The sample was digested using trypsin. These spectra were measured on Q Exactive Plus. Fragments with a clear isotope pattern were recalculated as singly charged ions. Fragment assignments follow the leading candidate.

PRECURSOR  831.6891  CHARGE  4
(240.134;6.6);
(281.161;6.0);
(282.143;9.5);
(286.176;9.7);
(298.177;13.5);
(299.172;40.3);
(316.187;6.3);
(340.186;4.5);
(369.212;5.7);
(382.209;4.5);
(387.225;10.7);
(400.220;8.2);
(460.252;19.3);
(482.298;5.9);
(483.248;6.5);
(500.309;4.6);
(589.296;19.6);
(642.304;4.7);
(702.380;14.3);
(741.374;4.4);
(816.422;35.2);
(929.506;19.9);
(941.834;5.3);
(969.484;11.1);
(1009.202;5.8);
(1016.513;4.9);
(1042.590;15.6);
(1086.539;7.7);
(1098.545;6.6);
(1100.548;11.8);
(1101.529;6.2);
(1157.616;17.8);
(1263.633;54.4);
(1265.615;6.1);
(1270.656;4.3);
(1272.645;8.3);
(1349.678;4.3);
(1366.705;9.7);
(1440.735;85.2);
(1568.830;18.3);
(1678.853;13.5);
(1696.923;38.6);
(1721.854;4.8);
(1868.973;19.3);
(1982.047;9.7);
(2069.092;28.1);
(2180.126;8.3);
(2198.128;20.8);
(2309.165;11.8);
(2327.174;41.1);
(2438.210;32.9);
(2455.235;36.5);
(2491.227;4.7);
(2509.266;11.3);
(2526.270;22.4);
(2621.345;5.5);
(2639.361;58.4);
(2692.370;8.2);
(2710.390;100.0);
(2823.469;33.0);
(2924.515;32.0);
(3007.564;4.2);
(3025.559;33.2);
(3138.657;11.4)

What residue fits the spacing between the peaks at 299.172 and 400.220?
A residue mass of 101.048, that of threonine (T), matches the observed gap of 101.048.

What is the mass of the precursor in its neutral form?
3322.727 Da, found by subtracting 1.00728 from the m/z and multiplying the difference by 4.

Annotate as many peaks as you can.
460.252 y4
589.296 y5
702.380 y6
816.422 y7
929.506 y8
1042.590 y9
1157.616 y10
1272.645 y11
1440.735 y13
1568.830 y14
1696.923 y15
1868.973 y17
1982.047 y18
2069.092 y19
2198.128 y20
2327.174 y21
2455.235 y22
2526.270 y23
1263.633 y23^2
2639.361 y24
2710.390 y25
2823.469 y26
941.834 y26^3
2924.515 y27
3025.559 y28
1009.202 y28^3
3138.657 y29
299.172 b3
400.220 b4
2180.126 y20-H2O
2309.165 y21-H2O
2438.210 y22-NH3
2621.345 y24-H2O
2692.370 y25-H2O
3007.564 y28-H2O
281.161 b3-H2O
282.143 b3-NH3
382.209 b4-H2O
286.176 internal-ALT
298.177 internal-LTT-H2O
316.187 internal-LTT
387.225 internal-ALTT

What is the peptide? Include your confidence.
NALTTLALAQEESLGDKKPADDLLNLEGLDR
Posterior probability: 0.99

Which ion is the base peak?
At m/z 2710.390 the ion is y25, which denotes the last 25 residues (ALAQEESLGDKKPADDLLNLEGLDR), charge 1+.

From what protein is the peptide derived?
Transcription termination/antitermination protein NusA (nusA, A0A144G781), residues 417 to 447 (shared; other genes: 1).

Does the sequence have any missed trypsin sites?
1 missed: after K17.